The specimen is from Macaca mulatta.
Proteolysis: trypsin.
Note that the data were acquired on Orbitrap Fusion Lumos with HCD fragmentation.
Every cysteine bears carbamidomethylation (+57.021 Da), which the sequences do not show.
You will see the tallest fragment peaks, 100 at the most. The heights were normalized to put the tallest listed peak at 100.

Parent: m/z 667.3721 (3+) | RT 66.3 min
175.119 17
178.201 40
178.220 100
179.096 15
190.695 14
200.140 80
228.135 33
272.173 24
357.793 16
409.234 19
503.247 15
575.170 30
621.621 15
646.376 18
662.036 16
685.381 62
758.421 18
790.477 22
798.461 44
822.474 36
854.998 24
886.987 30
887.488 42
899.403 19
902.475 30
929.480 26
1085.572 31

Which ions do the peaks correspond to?
ion	m/z
a2	200.140
b6	685.381
y6	798.461
y14 2+ 13C	887.488
y13 2+	822.474
b2	228.135
y14 2+	886.987
y2	272.173
y14-CH4SO 2+	854.998
y13-CH4SO 2+	790.477
y3	409.234
y12 2+	758.421
y1	175.119

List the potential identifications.
NIEKISM(+15.99)LEKIYIHPR
Assignment confidence: 0.99

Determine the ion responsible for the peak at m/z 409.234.
That's y3 at m/z 409.234, in other words the last 3 residues (HPR), charge 1+.